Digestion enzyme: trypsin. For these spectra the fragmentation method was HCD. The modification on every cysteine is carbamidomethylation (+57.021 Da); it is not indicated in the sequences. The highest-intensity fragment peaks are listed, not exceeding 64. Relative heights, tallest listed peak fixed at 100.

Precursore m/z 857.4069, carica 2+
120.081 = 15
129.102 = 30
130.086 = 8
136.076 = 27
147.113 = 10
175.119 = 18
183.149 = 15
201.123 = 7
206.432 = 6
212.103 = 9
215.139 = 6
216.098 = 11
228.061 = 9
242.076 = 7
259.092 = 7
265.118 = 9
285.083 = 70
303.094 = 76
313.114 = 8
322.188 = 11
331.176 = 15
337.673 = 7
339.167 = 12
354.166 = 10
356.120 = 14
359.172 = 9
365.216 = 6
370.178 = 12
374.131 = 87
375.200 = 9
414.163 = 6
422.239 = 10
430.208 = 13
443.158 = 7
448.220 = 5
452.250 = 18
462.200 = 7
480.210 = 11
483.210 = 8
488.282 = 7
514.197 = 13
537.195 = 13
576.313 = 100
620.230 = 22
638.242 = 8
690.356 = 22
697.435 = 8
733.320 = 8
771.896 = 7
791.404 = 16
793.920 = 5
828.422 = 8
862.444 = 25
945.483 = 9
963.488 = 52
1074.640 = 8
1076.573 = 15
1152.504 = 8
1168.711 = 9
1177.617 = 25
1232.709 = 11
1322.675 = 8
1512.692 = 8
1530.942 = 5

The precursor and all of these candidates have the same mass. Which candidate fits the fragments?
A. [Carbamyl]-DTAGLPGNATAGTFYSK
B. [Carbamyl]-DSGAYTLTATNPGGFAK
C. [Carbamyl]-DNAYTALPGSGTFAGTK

B, sequence [Carbamyl]-DSGAYTLTATNPGGFAK.

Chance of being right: 99%
Peak identities: 120.081 immonium F | 129.102 y1-H2O+ | 130.086 y1-NH3+ | 136.076 immonium Y | 147.113 y1+ | 201.123 y2-NH3+ | 212.103 int NP | 215.139 int TL | 216.098 int TN | 228.061 b2-H2O+ | 265.118 int YT | 285.083 b3-H2O+ | 303.094 b3+ | 356.120 b4-H2O+ | 359.172 int PGGF | 365.216 y3+ | 374.131 b4+ | 422.239 y4+ | 430.208 int PGGFA | 537.195 b5+ | 576.313 y6+ | 620.230 b6-H2O+ | 638.242 b6+ | 690.356 y7+ | 733.320 b7-H2O+ | 791.404 y8+ | 862.444 y9+ | 945.483 y10-H2O+ | 963.488 y10+ | 1076.573 y11+ | 1177.617 y12+ | 1322.675 y13-H2O+